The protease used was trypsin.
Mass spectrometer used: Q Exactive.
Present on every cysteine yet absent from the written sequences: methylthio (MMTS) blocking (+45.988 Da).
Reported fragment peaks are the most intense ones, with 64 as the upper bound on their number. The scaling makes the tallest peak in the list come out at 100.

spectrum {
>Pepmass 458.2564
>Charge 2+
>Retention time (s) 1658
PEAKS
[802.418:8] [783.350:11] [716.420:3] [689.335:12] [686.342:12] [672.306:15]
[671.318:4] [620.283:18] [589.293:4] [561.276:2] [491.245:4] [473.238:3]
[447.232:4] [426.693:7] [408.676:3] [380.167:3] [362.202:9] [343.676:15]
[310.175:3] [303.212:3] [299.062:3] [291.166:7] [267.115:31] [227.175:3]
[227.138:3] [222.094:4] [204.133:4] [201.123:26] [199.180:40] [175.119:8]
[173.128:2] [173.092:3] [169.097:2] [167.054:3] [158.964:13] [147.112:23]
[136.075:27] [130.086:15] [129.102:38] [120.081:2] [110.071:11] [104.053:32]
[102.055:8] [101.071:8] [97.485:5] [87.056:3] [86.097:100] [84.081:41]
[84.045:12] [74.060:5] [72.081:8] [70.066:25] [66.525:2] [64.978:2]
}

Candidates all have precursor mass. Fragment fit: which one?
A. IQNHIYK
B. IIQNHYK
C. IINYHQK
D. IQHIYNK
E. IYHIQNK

IIQNHYK (B). Ion matches (b and y): 3 for A, 7 for B, 4 for C, 2 for D and 2 for E.

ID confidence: 99%
Interpreted peaks: 84.045 -> imm. Q-17; 84.081 -> imm. K-17; 86.097 -> imm. L/I; 87.056 -> imm. N; 101.071 -> imm. Q; 110.071 -> imm. H; 129.102 -> y1-18; 130.086 -> y1-17; 136.075 -> imm. Y; 147.112 -> y1; 199.180 -> a2; 227.175 -> b2; 310.175 -> y2; 380.167 -> internal-QNH; 447.232 -> y3; 561.276 -> y4; 672.306 -> y5-17; 689.335 -> y5; 802.418 -> y6
Likely interfering peptide: MYEEASGK (2+, m/z 457.70): 204.133 -> y2; 291.166 -> y3; 362.202 -> y4; 491.245 -> y5; 620.283 -> y6; 783.350 -> y7